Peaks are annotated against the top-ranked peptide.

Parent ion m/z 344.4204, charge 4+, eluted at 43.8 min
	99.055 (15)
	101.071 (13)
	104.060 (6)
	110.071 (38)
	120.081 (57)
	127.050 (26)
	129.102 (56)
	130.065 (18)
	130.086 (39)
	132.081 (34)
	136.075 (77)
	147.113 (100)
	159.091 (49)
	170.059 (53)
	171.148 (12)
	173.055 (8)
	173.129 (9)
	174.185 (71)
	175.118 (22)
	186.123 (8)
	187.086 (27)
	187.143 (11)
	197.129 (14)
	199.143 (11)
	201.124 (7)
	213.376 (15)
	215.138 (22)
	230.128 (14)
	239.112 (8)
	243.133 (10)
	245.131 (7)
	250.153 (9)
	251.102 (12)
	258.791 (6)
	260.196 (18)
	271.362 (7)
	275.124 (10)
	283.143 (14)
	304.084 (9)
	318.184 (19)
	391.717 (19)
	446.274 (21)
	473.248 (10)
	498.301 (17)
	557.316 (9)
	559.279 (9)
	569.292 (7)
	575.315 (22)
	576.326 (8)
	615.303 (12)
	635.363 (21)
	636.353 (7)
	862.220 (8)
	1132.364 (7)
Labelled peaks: 110.071: imm(H), 120.081: imm(F), 129.102: y1-H2O, 130.086: y1-NH3, 136.075: imm(Y), 147.113: y1, 159.091: imm(W), 173.055: int GD, 187.143: int TL-CO, 197.129: int TL-H2O, 215.138: int TL, 230.128: a2, 239.112: int HT, 260.196: y2, 275.124: int HH, 318.184: y5^2+, 391.717: y6^2+, 473.248: y7^2+, 498.301: y4, 559.279: y9^2+, 635.363: y5
Candidates, best first:
1. AWGDYFHHTLK [98%]
Chemical formula: C66H87N17O16; Theoretical neutral mass: 1373.6517 Da; Error: +0.6 ppm; Share of listed intensity explained: 54%; Cleavages seen: 7 of 10; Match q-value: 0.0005; Precursor neutral mass: 1373.652 Da

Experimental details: In terms of species, the sample is from Maribacter sp. MAR_2009_72. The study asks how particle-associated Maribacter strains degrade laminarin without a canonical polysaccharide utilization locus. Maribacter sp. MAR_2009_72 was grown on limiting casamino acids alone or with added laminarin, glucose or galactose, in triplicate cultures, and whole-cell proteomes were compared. The sample: strain: MAR_2009_72 (DSM 29384); material: cells; medium: HaHa_100V with 0.3 g/L casamino acids; treatment: galactose; dose: 2 g/L; time: harvest at OD600 0.25. Enzymatic digestion was performed using trypsin. How were the spectra acquired? On Q Exactive HF, using HCD.